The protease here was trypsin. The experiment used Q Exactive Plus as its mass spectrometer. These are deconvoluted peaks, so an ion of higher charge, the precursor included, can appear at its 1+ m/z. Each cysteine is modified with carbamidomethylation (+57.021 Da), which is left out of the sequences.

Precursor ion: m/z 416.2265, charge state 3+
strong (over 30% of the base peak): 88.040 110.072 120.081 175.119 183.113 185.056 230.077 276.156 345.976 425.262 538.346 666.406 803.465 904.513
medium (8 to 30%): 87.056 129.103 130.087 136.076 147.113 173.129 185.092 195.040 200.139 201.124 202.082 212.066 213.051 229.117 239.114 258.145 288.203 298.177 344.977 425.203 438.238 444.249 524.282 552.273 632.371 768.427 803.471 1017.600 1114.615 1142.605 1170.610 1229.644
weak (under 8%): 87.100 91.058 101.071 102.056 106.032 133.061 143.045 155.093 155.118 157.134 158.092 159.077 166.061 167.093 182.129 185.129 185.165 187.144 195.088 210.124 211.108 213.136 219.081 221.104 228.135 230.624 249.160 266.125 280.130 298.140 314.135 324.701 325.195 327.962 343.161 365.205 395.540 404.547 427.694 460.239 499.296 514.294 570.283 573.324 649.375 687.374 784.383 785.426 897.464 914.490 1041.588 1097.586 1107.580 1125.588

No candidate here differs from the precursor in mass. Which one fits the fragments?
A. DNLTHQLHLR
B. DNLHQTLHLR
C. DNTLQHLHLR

A. Matches (b and y ions) = 11 for A, 9 for B and 8 for C.

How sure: 99%
What each peak is:
803.465	y6
666.406	y5
110.072	immonium H
88.040	a1
904.513	y7
230.077	b2
175.119	y1
538.346	y4
425.262	y3
288.203	y2
239.114	int. TH
1017.600	y8
200.139	int. NL-CO
213.051	b2-NH3
202.082	a2
87.056	immonium N
212.066	b2-H2O
1114.615	y9-NH3
444.249	y7-NH3++
266.125	int. HQ
325.195	y5-NH3++
343.161	b3
221.104	int. TH-H2O
228.135	int. NL
649.375	y5-NH3
101.071	immonium Q
213.136	y3++
158.092	y1-NH3